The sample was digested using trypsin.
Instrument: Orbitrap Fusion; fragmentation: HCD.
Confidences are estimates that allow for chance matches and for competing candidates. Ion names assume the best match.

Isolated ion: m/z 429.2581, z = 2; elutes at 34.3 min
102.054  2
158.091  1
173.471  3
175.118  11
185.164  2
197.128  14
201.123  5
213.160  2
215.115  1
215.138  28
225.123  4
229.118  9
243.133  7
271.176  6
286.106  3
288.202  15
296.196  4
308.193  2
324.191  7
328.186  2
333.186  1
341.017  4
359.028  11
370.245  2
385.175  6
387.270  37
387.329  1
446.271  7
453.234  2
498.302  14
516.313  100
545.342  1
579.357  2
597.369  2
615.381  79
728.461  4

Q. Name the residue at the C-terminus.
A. Arginine, symbol R.

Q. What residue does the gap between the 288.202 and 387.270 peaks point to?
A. It works out to 99.068, which fits valine (V) (residue mass 99.068).

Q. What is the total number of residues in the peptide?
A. 7 residues.

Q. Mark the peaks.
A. 516.313 [y4+] | 615.381 [y5+] | 387.270 [y3+] | 215.138 [a2+] | 288.202 [y2+] | 498.302 [y4-H2O+] | 175.118 [y1+] | 229.118 [internal-VE] | 243.133 [b2+] | 324.191 [b3-H2O+] | 271.176 [y2-NH3+] | 201.123 [internal-VE-CO] | 728.461 [y6+] | 225.123 [b2-H2O+] | 453.234 [b4-H2O+] | 185.164 [internal-LV-CO] | 597.369 [y5-H2O+] | 102.054 [a1+] | 328.186 [internal-VEV] | 370.245 [y3-NH3+] | 213.160 [internal-LV] | 308.193 [y5++] | 158.091 [y1-NH3+]

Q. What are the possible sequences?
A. ELVEVLR (prob. 0.99)

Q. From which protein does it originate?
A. Acetyl-CoA/biotin carboxylase (cut6, B6K3W9), residues 856 to 862 (shared; other genes: 1).

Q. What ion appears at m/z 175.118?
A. The peak at m/z 175.118 is y1+: the last residue (R), charge 1+.